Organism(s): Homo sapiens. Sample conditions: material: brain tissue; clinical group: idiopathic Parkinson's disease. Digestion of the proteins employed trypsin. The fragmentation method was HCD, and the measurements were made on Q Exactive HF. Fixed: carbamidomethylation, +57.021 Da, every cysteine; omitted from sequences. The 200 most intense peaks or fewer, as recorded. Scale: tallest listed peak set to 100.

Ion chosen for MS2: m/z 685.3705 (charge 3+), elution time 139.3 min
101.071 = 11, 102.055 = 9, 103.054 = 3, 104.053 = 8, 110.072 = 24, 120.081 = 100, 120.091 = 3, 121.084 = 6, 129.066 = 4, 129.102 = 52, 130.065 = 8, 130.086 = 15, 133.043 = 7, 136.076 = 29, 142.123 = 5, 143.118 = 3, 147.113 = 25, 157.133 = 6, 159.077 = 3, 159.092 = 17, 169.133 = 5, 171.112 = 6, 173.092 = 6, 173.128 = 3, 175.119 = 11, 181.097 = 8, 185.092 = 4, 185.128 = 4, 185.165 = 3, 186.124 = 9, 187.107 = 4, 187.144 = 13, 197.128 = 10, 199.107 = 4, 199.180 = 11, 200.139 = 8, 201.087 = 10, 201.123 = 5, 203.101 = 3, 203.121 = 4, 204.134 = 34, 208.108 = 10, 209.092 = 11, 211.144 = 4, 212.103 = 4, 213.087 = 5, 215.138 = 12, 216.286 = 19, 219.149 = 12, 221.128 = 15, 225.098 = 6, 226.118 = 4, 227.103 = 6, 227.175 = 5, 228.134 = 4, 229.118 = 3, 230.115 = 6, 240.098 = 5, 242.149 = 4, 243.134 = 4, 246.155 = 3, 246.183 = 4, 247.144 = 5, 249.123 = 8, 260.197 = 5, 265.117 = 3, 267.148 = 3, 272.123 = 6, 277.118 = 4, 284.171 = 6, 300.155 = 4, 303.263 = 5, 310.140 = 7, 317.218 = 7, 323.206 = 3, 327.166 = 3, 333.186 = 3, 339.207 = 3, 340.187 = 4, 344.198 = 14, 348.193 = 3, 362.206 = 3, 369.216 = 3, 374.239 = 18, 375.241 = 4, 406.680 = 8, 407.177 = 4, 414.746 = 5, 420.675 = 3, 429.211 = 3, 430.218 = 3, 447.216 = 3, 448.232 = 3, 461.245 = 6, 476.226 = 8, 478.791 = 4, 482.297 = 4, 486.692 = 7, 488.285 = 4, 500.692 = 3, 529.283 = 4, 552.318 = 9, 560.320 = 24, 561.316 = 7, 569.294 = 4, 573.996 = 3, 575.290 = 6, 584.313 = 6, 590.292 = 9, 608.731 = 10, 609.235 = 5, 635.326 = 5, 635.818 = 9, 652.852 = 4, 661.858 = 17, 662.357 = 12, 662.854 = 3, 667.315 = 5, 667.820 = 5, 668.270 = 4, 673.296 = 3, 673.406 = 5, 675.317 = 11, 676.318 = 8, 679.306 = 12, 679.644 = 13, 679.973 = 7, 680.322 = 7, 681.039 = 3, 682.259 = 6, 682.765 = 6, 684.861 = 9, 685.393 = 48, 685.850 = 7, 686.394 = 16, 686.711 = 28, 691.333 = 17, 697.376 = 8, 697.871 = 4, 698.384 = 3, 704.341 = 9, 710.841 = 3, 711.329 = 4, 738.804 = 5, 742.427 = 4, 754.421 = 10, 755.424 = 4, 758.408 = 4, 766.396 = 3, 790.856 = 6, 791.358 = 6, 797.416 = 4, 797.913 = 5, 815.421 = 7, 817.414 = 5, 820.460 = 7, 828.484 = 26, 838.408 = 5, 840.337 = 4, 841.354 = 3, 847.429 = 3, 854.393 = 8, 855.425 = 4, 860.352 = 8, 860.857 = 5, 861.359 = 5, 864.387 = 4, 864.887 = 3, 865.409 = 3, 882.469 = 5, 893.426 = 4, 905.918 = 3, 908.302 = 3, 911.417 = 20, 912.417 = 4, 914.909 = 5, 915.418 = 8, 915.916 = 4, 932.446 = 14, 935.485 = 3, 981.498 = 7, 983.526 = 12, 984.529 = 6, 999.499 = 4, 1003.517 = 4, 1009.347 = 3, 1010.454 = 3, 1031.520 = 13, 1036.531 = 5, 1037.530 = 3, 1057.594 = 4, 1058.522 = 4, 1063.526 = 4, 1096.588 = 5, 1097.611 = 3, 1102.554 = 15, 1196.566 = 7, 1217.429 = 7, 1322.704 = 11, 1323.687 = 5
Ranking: {"LTFVAEAPELTQGLSNVHK": 0.99}
Molecular formula: C92H148N24O29 | Calculated monoisotopic mass: 2053.0844 Da | Precursor error: +2.6 ppm | Backbone bonds with an ion: 11 of 18 | Protein match: Nitric oxide synthase 1 (NOS1, P29475) | Position in protein: 976-994 | Species: Homo sapiens | Measured neutral mass: 2053.090 Da | Order not fixed by the main ion series: L1-T2, A5-E6, P8-L10, G13-L14, S15-V17
Matched peaks: y1 +K (147.113), y2 +H (284.171), y5 +SNV (584.313), y7 +GL (754.421), y8 +Q (882.469), y9 +T (983.526), y12 +PEL (1322.704), y12(2+) (661.858), y13(2+) +A (697.376), y15(2+) +AE (797.416), b2 +LT (215.138), b3 +F (362.206), y1-18 (129.102), y1-17 (130.086), y2-17 (267.148), y12-18(2+) (652.852), b2-18 (197.128), b3-18 (344.198), a2 (187.144), internal-AEA (272.123), internal-VAE (300.155), internal-PEL (340.187), internal-TFV (348.193), internal-PELTQ (569.294), imm Q (101.071), imm E (102.055), imm H (110.072), imm F (120.081), imm F isotope (121.084), y12(2+) isotope (662.357), y12(2+) 2nd isotope (662.854), y7 isotope (755.424), y15(2+) isotope (797.913), y9 isotope (984.529)
Likely co-fragmented peptide: QPTFCSHCTDFIWGIGK, charge 3, m/z 685.31; its peaks: y2 (204.134), b2 (226.118), y3 (317.218), b3 (327.166), y4 (374.239), y5 (560.320), y6 (673.406)